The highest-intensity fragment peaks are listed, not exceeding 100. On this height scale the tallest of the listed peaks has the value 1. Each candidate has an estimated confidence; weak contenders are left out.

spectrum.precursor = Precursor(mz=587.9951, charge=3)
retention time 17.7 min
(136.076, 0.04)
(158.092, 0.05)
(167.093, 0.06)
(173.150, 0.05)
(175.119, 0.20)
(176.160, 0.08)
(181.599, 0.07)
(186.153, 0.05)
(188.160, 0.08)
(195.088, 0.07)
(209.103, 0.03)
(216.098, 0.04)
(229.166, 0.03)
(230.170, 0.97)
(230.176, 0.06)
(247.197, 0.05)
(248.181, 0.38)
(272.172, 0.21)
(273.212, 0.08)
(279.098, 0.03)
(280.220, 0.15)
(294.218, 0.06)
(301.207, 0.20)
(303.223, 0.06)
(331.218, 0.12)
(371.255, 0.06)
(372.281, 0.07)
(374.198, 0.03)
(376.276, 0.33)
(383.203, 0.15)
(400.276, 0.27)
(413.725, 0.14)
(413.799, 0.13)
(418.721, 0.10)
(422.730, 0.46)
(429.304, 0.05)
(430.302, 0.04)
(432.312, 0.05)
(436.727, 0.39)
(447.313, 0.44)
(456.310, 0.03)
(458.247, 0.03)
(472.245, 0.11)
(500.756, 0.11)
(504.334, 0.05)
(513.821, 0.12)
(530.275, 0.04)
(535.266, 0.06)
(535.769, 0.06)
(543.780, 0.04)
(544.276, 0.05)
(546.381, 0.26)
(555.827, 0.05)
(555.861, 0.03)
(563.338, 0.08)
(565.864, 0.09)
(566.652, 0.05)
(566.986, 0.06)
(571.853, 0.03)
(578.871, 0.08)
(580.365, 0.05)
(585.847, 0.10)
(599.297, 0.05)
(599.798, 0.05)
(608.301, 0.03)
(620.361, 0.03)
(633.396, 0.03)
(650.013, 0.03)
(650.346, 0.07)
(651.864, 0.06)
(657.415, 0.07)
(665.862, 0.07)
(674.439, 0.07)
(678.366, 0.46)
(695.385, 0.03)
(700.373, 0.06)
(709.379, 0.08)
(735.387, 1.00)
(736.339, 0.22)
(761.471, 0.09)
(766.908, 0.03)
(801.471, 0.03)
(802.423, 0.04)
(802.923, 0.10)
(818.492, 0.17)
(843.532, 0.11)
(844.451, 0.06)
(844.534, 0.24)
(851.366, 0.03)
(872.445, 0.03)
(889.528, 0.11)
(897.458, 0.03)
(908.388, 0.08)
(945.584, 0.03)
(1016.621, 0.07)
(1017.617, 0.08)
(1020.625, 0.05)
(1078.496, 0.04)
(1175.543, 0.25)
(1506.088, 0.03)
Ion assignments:
175.12  y1
736.34  y7
851.37  y8
908.39  y9
1078.50  y11
1175.54  y12
294.22  b1^2
371.26  b3^2
456.31  b5^2
513.82  b6^2
585.85  b8^2
665.86  b9^2
709.38  b10^2
158.09  y1-NH3
700.37  b10-H2O^2
230.17  intact tag
Peptide: [+229.1629]-K[+229.1629]PGIGDSGC[+57.0215]SAVR
How sure: 0.90
Modifications: a TMT 6/10/11-plex tag on the N-terminus, a TMT 6/10/11-plex tag on K1 and carbamidomethylation on C9
Explained intensity: 21%
Protein's organism: Rattus norvegicus
Observed mass: 1760.963 Da
Order not fixed by the main ion series: S7-G8, A11-V12

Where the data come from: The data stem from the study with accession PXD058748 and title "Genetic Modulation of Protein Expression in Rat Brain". Biological source: Rattus norvegicus. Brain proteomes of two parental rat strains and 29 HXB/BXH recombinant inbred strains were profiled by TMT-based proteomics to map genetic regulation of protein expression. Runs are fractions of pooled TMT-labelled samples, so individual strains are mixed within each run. Experimental condition: material: whole brain. Digestion protease: trypsin. Measured on Orbitrap Fusion (HCD).